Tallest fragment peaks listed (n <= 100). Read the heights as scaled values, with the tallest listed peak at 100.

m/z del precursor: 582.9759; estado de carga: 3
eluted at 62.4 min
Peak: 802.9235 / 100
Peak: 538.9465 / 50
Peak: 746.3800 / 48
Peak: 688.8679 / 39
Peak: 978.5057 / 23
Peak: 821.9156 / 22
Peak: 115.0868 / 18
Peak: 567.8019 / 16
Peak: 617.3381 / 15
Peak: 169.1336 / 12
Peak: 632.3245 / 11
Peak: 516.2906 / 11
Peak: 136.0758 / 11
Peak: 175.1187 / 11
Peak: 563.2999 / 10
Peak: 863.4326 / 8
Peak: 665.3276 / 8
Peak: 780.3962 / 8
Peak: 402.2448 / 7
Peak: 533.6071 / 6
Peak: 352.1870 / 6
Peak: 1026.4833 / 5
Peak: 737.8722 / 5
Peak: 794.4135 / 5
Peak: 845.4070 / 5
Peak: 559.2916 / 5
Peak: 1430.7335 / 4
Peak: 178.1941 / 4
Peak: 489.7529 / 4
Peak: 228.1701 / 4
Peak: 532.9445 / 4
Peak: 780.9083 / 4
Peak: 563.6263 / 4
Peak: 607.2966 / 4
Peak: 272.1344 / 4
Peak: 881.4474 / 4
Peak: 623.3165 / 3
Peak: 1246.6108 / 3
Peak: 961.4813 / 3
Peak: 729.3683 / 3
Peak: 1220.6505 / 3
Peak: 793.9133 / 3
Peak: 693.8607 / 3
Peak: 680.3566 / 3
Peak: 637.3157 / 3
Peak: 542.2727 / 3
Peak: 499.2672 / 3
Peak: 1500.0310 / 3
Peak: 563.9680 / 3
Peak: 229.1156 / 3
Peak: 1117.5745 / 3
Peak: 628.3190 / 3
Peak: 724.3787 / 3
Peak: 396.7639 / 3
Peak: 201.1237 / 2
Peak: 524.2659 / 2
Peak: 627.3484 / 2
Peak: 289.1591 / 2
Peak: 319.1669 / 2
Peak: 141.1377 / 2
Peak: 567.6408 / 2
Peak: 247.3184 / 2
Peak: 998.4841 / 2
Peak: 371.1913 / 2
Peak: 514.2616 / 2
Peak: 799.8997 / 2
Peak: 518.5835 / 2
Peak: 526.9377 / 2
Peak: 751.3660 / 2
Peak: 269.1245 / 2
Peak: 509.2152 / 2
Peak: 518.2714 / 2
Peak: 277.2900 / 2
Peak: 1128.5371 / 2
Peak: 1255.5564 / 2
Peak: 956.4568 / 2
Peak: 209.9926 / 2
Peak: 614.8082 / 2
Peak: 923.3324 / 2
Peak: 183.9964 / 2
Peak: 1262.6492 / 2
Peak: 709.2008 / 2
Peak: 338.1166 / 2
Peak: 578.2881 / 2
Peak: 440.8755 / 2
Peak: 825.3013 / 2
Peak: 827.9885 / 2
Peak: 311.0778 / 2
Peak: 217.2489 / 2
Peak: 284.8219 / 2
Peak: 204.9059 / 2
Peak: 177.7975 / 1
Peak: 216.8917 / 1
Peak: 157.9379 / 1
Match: (+28.03)-NLDIERPTYTNLNR
Probability: 90%
Alternatives: none found
Chemical formula: C75H123N23O25
Matched intensity: 61%
Bond coverage: 13 of 13
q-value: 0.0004
Observed mass: 1745.906 Da
Annotated peaks:
m/z 802.9235: y13²⁺
m/z 746.3800: y12²⁺
m/z 688.8679: y11²⁺
m/z 978.5057: y8
m/z 115.0868: a1
m/z 567.8019: y9²⁺
m/z 617.3381: y5
m/z 632.3245: y10²⁺
m/z 516.2906: y4
m/z 136.0758: imm(Y)
m/z 175.1187: y1
m/z 863.4326: y7-H2O
m/z 780.3962: y6
m/z 402.2448: y3
m/z 737.8722: y12-NH3²⁺
m/z 794.4135: y13-NH3²⁺
m/z 559.2916: y9-NH3²⁺
m/z 489.7529: y8²⁺
m/z 228.1701: a2
m/z 272.1344: y2-NH3
m/z 881.4474: y7
m/z 623.3165: y10-H2O²⁺
m/z 1246.6108: y10-NH3
m/z 961.4813: y8-NH3
m/z 793.9133: y13-H2O²⁺
m/z 680.3566: y11-NH3²⁺
m/z 499.2672: y4-NH3
m/z 229.1156: internal-LD
m/z 1117.5745: y9-NH3
m/z 201.1237: internal-LD-CO
m/z 289.1591: y2
m/z 371.1913: b3
m/z 514.2616: internal-DIER
m/z 518.2714: internal-RPTY

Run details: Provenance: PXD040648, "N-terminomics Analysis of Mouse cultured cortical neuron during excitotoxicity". Sampled organism(s): Mus musculus. Experimental condition: strain: C57BL/6; material: primary cortical neurons (embryonic, 7 days in vitro); medium: neurobasal medium with B27; extract: N-terminal peptide enrichment (TAILS); fraction: fraction 1. Proteins were digested with trypsin. The peptide ions were fragmented by HCD; the mass spectrometer was LTQ Orbitrap.